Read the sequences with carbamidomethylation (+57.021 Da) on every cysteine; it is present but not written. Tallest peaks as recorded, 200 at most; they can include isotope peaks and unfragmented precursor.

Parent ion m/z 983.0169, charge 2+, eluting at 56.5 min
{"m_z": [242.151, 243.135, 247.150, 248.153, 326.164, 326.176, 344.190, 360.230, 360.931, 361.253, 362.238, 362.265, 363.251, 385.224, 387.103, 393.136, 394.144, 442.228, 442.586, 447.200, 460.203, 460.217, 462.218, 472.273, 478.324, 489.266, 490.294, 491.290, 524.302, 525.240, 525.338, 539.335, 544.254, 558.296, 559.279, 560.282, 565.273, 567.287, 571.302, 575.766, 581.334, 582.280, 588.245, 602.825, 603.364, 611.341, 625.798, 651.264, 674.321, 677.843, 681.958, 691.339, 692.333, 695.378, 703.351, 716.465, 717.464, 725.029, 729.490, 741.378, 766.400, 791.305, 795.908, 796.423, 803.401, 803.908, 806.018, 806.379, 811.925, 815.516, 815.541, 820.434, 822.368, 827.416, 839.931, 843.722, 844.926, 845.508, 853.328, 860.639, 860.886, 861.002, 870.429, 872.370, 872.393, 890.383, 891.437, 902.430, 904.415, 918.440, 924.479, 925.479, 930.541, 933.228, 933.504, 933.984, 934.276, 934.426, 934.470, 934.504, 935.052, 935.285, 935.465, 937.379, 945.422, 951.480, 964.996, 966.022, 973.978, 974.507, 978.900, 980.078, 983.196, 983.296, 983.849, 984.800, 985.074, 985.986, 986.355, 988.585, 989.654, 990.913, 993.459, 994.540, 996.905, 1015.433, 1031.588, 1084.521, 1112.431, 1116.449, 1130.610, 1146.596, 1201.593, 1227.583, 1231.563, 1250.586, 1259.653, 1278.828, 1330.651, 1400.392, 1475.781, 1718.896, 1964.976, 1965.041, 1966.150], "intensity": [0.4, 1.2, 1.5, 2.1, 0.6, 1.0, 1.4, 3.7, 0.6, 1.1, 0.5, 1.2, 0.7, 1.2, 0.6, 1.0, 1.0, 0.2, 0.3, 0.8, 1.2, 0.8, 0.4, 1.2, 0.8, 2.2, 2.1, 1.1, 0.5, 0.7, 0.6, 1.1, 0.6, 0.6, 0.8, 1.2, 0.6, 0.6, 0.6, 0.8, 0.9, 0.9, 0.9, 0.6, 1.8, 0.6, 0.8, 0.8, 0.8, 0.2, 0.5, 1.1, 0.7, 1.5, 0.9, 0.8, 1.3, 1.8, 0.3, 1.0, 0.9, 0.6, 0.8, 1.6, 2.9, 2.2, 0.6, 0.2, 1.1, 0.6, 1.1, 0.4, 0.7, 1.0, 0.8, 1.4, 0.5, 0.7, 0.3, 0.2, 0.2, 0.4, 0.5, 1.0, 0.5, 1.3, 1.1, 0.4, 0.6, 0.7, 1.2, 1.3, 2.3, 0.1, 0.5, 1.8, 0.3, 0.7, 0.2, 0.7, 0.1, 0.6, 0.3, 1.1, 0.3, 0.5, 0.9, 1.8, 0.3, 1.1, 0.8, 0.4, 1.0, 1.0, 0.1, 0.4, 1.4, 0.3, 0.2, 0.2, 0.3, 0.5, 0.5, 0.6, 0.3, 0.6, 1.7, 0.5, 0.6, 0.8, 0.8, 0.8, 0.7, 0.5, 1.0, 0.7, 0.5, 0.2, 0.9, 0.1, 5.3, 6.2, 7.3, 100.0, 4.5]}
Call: VFIESDKDTDVLLETLK
Assignment confidence: confident, 99%
Modifications: none
Bond coverage: 12 of 16
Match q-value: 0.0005
Order not fixed by the main ion series: V1-F2, E14-K17
Annotation: b3 = 360.230, y4-H2O = 472.273, b4 = 489.266, y4 = 490.294, b5-H2O = 558.296, b10++ = 575.766, y5 = 603.364, b6 = 691.339, y12++ = 695.378, y6 = 716.465, y14++ = 803.401, y14++ isotope = 803.908, y7 = 815.516, b15-NH3++ = 844.926, y16-H2O++ = 924.479, y8 = 930.541, prec-NH3++ = 974.507, y9 = 1031.588, y10 = 1146.596, b11-H2O = 1231.563, b13 = 1475.781, y15 = 1718.896, prec = 1965.041

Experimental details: The sample was digested using trypsin. MS used: timsTOF Pro.